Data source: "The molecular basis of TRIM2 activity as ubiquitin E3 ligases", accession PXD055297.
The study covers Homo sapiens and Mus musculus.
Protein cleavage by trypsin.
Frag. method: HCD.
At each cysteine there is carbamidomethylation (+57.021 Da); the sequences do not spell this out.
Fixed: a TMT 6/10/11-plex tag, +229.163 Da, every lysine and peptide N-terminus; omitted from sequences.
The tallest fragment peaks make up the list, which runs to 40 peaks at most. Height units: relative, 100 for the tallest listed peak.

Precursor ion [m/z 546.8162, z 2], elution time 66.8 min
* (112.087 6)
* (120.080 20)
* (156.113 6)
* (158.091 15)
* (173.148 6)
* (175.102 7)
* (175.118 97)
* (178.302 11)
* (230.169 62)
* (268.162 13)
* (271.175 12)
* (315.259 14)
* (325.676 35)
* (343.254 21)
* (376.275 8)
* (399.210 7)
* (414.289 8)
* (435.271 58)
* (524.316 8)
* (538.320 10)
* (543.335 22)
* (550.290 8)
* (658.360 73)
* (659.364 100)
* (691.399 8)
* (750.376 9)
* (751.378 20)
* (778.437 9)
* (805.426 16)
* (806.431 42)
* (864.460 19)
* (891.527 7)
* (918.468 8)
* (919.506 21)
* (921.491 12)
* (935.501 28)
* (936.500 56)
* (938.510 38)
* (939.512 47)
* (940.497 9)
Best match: LAEDFLR, very strong
Modifications: only the fixed ones
Precursor mass error: +0.0 ppm
Intensity explained: 45%
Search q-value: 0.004
Peptide ends: one end was not made by the enzyme
Residues whose order the peaks leave open: none
Fragment annotation:
- y1, 175.118
- y3, 435.271
- y4, 550.290
- y6, 750.376
- b1, 343.254
- b2, 414.289
- b3, 543.335
- b4, 658.360
- b5, 805.426
- y1-NH3, 158.091
- y2-NH3, 271.175
- a1, 315.259
- imm(R-NH3), 112.087
- imm(F), 120.080
- intact tag, 230.169